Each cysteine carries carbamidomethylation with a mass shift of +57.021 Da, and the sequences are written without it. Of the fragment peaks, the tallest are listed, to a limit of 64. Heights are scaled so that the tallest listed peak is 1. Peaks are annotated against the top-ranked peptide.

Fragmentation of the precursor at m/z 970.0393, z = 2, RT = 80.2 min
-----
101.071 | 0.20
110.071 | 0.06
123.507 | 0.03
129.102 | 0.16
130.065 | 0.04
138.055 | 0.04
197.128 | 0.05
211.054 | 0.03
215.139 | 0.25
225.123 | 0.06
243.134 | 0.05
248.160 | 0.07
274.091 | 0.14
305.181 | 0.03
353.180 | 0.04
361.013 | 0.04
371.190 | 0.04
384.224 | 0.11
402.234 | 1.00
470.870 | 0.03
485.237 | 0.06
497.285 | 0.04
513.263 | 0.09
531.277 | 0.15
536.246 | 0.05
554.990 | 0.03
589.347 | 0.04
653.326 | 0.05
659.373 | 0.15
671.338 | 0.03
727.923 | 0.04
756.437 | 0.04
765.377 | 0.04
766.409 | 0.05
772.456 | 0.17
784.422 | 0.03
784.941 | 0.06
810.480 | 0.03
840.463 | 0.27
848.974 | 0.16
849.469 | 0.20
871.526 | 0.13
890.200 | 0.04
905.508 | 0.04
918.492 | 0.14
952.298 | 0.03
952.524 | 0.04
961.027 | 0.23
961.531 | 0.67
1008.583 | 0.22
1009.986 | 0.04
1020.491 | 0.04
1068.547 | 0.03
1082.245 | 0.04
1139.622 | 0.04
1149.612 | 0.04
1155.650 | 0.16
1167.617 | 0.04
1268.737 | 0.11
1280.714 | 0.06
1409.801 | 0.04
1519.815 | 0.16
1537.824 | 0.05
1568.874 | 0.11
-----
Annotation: y2+ +TK (248.160) | y3+ +G (305.181) | y4+ +P (402.234) | y5+ +E (531.277) | y6+ +K (659.373) | y7+ +I (772.456) | y8+ +V (871.526) | y9+ +H (1008.583) | y10+ +F (1155.650) | y11+ +L (1268.737) | y13++ +SV (727.923) | y14++ +G (756.437) | y15+ +G (1568.874) | y15++ (784.941) | y16++ +Q (848.974) | y17++ +I (905.508) | b2+ +EI (243.134) | b3+ +Q (371.190) | b5+ +GG (485.237) | b7+ +SV (671.338) | b8+ +L (784.422) | b10+ +FH (1068.547) | b11+ +V (1167.617) | b14+ +IKE (1537.824) | y1-H2O+ (129.102) | y4-H2O+ (384.224) | y5-H2O+ (513.263) | y16-NH3++ (840.463) | b2-H2O+ (225.123) | b3-H2O+ (353.180) | b7-H2O+ (653.326) | b8-H2O+ (766.409) | b11-H2O+ (1149.612) | b14-H2O+ (1519.815) | a2+ (215.139) | a11+ (1139.622) | prec-H2O++ (961.027) | prec-NH3++ (961.531) | int(VLFH) (497.285) | imm. Q (101.071) | imm. H (110.071) | y16++ M+1 (849.469)
First choice: EIQGGSVLFHVIKEPGTK (confidence 99%)
Modifications: none
Elemental formula: C88H143N23O26
Calculated mass: 1938.0575 Da
Mass error: +3.4 ppm
Species: Equus caballus
Order not fixed by the main ion series: S6-V7, T17-K18

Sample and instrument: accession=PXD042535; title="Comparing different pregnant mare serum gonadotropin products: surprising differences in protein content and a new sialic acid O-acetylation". Material from Equus caballus was analysed. Experimental condition: material: pregnant mare serum gonadotropin product; product: company D. The protease used was trypsin. Spectra from Q Exactive.